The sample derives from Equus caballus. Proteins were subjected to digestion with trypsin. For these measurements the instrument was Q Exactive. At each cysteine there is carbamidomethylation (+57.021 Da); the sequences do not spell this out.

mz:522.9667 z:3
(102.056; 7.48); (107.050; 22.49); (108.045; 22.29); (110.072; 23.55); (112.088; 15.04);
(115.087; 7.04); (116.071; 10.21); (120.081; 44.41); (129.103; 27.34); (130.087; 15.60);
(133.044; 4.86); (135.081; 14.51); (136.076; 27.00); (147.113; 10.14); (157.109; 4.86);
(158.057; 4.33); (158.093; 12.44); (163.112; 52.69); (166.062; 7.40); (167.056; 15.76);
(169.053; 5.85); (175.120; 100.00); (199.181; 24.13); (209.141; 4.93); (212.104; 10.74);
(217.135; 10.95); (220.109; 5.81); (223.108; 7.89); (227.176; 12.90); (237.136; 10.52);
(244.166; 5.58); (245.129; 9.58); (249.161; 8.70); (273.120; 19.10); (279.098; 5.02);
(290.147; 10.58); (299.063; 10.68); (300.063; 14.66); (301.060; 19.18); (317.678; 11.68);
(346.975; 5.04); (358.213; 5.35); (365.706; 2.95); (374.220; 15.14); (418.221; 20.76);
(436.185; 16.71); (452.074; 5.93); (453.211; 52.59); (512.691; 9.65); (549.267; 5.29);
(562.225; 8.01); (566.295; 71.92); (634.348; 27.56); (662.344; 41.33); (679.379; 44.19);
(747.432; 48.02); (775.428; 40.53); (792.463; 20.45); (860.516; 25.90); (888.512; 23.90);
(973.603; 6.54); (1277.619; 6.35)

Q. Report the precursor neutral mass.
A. 1565.878 Da; that is (m/z − 1.00728) times 3.

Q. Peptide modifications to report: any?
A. No, none to report.

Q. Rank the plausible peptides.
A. FNRPFILIIYDR (high)

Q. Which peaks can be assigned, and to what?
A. 175.12 is y1, 290.15 is y2, 453.21 is y3, 566.30 is y4, 679.38 is y5, 792.46 is y6, 418.22 is b3, 662.34 is b5, 775.43 is b6, 888.51 is b7, 157.11 is y1-H2O, 158.09 is y1-NH3, 273.12 is y2-NH3, 436.19 is y3-NH3, 549.27 is y4-NH3, 634.35 is a5, 747.43 is a6, 860.52 is a7, 199.18 is int. IL-CO, 217.14 is int. PF-CO, 227.18 is int. IL, 245.13 is int. PF, 279.10 is int. YD, 358.21 is int. PFI, 112.09 is imm(R-NH3), 120.08 is imm(F), 136.08 is imm(Y)

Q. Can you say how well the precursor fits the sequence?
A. The computed m/z is 522.9646; the error is therefore +4.1 ppm.

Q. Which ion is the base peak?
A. Peak m/z 175.120 -> y1: the last residue (R), charge 1+.

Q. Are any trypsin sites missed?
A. There are none.